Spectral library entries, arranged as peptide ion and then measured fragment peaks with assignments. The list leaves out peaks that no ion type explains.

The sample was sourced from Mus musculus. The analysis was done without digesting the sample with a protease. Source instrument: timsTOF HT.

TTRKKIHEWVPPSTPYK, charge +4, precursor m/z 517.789
386.202 9 y(7)-H2O²⁺
395.208 6 y(7)²⁺
407.233 18 y(3)
427.242 11 b(10)³⁺
497.795 6 b(8)²⁺
513.291 7 precursor-H2O⁴⁺
582.324 5 b(9)-NH3²⁺
582.823 8 b(9)-NH3²⁺ 13C
590.837 51 b(9)²⁺
595.312 15 y(5)
615.383 5 b(5)
640.369 71 b(10)²⁺
674.346 8 y(6)-H2O
679.892 6 b(11)-H2O²⁺
692.362 100 y(6)
710.469 6 b(6)-H2O
771.418 9 y(7)-H2O
789.416 31 y(7)
865.538 4 b(7)
Conf.: firm, 99%